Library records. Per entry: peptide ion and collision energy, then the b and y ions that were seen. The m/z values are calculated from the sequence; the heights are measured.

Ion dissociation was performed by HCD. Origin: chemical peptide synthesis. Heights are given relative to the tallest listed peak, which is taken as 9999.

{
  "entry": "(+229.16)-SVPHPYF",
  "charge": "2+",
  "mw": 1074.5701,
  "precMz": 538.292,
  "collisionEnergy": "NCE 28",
  "ions": [[660.314, 200, "y5"], [650.382, 9999, "b4"], [513.323, 400, "b3"], [455.753, 3999, "b6^2+"], [426.202, 6699, "y3"], [416.271, 2199, "b2"], [374.221, 1200, "b5^2+"], [329.150, 1100, "y2"], [325.695, 3899, "b4^2+"], [317.202, 100, "b1"]]
}

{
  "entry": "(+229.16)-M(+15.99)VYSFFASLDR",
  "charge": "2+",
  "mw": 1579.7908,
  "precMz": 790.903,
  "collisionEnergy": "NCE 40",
  "ions": [[1204.600, 1000, "y10"], [1105.531, 1100, "y9"], [1020.506, 100, "b6"], [942.468, 900, "y8"], [873.438, 500, "b5"], [855.436, 1100, "y7"], [726.369, 400, "b4"], [708.367, 700, "y6"], [639.337, 300, "b3"], [561.299, 700, "y5"], [490.262, 600, "y4"], [476.274, 400, "b2"], [403.230, 700, "y3"], [377.206, 1300, "b1"], [290.146, 600, "y2"], [175.119, 9999, "y1"]]
}

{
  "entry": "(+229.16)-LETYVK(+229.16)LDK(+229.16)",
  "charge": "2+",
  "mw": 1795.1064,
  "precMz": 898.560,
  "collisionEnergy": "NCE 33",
  "ions": [[1453.867, 900, "y8"], [1420.845, 3000, "b8"], [1324.824, 1100, "y7"], [1305.818, 500, "b7"], [1223.776, 800, "y6"], [1192.734, 900, "b6"], [1060.713, 700, "y5"], [961.645, 1600, "y4"], [835.476, 1400, "b5"], [736.408, 1300, "b4"], [727.437, 1000, "y8^2+"], [710.926, 6601, "b8^2+"], [662.916, 1899, "y7^2+"], [653.413, 500, "b7^2+"], [612.392, 500, "y6^2+"], [604.387, 1400, "y3"], [596.871, 800, "b6^2+"], [573.345, 1300, "b3"], [530.860, 500, "y5^2+"], [491.303, 1200, "y2"], [481.326, 500, "y4^2+"], [472.297, 2800, "b2"], [376.276, 9999, "y1"], [343.254, 2199, "b1"]]
}

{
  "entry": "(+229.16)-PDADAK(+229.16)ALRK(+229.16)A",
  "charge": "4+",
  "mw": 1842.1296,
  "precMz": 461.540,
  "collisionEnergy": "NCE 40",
  "ions": [[758.964, 900, "y10^2+"], [701.451, 500, "y9^2+"], [665.932, 300, "y8^2+"], [628.314, 6899, "b4"], [620.869, 600, "b8^2+"], [608.419, 600, "y7^2+"], [564.327, 3000, "b7^2+"], [528.808, 3899, "b6^2+"], [513.287, 1500, "b3"], [506.312, 600, "y10^3+"], [467.970, 3701, "y9^3+"], [466.282, 400, "b9^3+"], [447.313, 3601, "y2"], [444.291, 1700, "y8^3+"], [442.250, 4699, "b2"], [405.948, 9999, "y7^3+"], [394.271, 500, "y5^2+"], [382.269, 1300, "y6^3+"], [358.753, 400, "y4^2+"]]
}

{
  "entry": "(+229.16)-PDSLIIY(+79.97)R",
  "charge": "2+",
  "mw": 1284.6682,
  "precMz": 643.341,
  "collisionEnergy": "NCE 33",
  "ions": [[1111.564, 2900, "b7"], [959.460, 800, "y7"], [868.534, 3300, "b6"], [844.433, 8798, "y6"], [757.401, 1000, "y5"], [755.450, 5400, "b5"], [642.366, 4099, "b4"], [531.233, 900, "y3"], [529.282, 1400, "b3"], [442.250, 9999, "b2"], [418.149, 1000, "y2"], [175.119, 6601, "y1"]]
}

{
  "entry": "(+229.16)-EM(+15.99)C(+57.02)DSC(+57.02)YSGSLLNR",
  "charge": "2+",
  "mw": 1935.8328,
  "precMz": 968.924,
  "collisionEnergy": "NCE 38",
  "ions": [[1431.599, 1000, "y12"], [1422.517, 167, "b10"], [1271.568, 1833, "y11"], [1191.432, 167, "b7"], [1156.542, 6332, "y10"], [1069.510, 1000, "y9"], [1028.369, 833, "b6"], [909.479, 1500, "y8"], [868.338, 500, "b5"], [781.306, 1000, "b4"], [746.416, 1666, "y7"], [716.303, 333, "y12^2+"], [659.383, 1666, "y6"], [515.330, 1000, "y4"], [506.248, 500, "b2"], [402.246, 1333, "y3"], [359.213, 9999, "b1"], [289.162, 1833, "y2"], [175.119, 7831, "y1"]]
}

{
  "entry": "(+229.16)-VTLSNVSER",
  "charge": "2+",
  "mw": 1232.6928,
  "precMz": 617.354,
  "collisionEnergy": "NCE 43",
  "ions": [[930.546, 600, "b7"], [905.469, 3401, "y8"], [843.514, 800, "b6"], [804.421, 1300, "y7"], [744.445, 6000, "b5"], [691.337, 1600, "y6"], [630.402, 3899, "b4"], [604.305, 700, "y5"], [543.370, 3300, "b3"], [490.262, 700, "y4"], [430.286, 4799, "b2"], [391.194, 1200, "y3"], [329.239, 4499, "b1"], [304.162, 900, "y2"], [175.119, 9999, "y1"]]
}

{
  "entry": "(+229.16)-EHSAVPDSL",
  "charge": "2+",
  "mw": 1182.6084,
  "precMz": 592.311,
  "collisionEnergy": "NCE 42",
  "ions": [[965.489, 100, "b7"], [753.409, 2300, "b5"], [654.341, 9999, "b4"], [583.304, 7499, "b3"], [530.282, 100, "y5"], [496.272, 4099, "b2"], [431.214, 1899, "y4"], [413.209, 1200, "y8^2+"], [377.208, 200, "b5^2+"], [359.213, 3601, "b1"], [334.161, 400, "y3"], [327.674, 2300, "b4^2+"], [219.134, 1899, "y2"], [132.102, 1200, "y1"], [110.071, 500, "H immonium"]]
}

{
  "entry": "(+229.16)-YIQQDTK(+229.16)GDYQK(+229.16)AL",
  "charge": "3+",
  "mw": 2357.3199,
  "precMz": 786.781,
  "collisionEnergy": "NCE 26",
  "ions": [[1023.567, 500, "y7"], [983.554, 1000, "y13^2+"], [927.012, 1200, "y12^2+"], [899.972, 300, "b11^2+"], [877.462, 4499, "b5"], [862.983, 600, "y11^2+"], [851.519, 2900, "y5"], [835.943, 500, "b10^2+"], [798.953, 600, "y10^2+"], [762.435, 500, "b4"], [754.411, 7299, "b9^2+"], [741.440, 9999, "y9^2+"], [696.898, 200, "b8^2+"], [690.916, 500, "y8^2+"], [688.456, 300, "y4"], [668.387, 1300, "b7^2+"], [634.376, 600, "b3"], [560.397, 500, "y3"], [506.318, 1000, "b2"], [393.234, 1400, "b1"]]
}

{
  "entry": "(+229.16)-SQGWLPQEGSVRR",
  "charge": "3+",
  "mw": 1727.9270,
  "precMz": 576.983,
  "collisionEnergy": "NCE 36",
  "ions": [[1155.600, 488, "b8"], [1026.557, 244, "b7"], [928.496, 3901, "y8"], [831.443, 732, "y7"], [801.446, 5854, "b5"], [777.915, 1463, "b12^2+"], [706.873, 488, "y12^2+"], [703.385, 975, "y6"], [688.362, 9999, "b4"], [642.844, 488, "y11^2+"], [574.342, 1708, "y5"], [521.294, 732, "y9^2+"], [502.282, 6586, "b3"], [464.752, 7074, "y8^2+"], [445.261, 975, "b2"], [416.225, 244, "y7^2+"], [352.196, 488, "y6^2+"], [317.202, 732, "b1"], [287.675, 2683, "y5^2+"], [175.119, 4877, "y1"]]
}

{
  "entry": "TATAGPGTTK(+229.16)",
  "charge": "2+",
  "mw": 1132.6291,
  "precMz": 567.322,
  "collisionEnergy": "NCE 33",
  "ions": [[961.552, 500, "y8"], [860.504, 2500, "y7"], [789.467, 8500, "y6"], [732.445, 9999, "y5"], [635.393, 3200, "y4"], [578.371, 2300, "y3"], [477.323, 6098, "y2"], [402.198, 400, "b5"], [395.237, 4199, "y6^2+"], [376.276, 2800, "y1"], [366.726, 7099, "y5^2+"], [345.177, 400, "b4"], [274.140, 1899, "b3"], [173.092, 3601, "b2"]]
}